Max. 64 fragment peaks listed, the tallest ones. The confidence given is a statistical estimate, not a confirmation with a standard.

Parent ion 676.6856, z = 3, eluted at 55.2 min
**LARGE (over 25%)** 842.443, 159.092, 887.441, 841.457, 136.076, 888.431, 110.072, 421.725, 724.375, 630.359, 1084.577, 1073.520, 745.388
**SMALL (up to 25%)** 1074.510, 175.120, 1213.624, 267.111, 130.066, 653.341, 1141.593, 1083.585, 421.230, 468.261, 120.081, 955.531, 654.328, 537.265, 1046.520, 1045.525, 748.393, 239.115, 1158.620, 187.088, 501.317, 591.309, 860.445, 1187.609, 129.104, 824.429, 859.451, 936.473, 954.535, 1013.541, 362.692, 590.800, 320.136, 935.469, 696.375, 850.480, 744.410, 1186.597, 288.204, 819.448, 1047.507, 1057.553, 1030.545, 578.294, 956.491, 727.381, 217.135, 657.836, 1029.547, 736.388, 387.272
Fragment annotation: 887.441: b9; 1084.577: y9; 1073.520: b11; 175.120: y1; 1141.593: y10; 955.531: y8; 1046.520: a11 iso1; 1045.525: a11; 288.204: y2; 819.448: y15-H2O 2+
Call: LDSGISSNLGEEEVVNPLR
Est. probability: 0.65
Other possibilities: other (prob. 0.35)

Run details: The specimen is from Saccharomyces cerevisiae. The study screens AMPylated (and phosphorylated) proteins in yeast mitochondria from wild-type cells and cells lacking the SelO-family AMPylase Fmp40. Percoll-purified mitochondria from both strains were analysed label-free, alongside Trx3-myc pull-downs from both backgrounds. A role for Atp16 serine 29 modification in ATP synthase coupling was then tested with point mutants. The peptides come from proteins digested with trypsin. The method of fragmentation was HCD.